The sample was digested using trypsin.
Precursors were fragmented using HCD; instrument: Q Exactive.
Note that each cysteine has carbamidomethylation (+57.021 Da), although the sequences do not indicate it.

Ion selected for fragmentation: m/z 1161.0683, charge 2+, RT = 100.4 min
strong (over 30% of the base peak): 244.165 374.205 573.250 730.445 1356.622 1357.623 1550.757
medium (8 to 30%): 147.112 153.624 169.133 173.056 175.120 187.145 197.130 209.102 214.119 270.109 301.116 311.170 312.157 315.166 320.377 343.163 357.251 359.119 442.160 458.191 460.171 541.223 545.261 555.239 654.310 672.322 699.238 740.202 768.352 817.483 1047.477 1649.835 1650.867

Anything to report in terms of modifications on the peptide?
No, none to report.

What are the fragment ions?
[(147.112, "y1"), (244.165, "y2"), (357.251, "y3"), (730.445, "y6"), (817.483, "y7"), (1550.757, "y15"), (1649.835, "y16"), (173.056, "b2"), (359.119, "b4"), (460.171, "b5"), (573.250, "b6"), (672.322, "b7"), (442.160, "b5-H2O"), (555.239, "b6-H2O"), (654.310, "b7-H2O"), (545.261, "a6"), (214.119, "internal VGG"), (343.163, "internal SASP")]

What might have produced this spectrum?
- GDADTIVVGGSENMSASPYLIPK	very strong

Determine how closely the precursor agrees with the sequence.
The calculated m/z comes out at 1161.0701, for an error of -1.6 ppm.

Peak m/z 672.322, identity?
The identity of the m/z 672.322 peak is b7: the first 7 residues (GDADTIV), charge 1+.

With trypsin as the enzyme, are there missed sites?
Count: 0.

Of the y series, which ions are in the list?
y1, y2, y3, y6, y7, y15 and y16.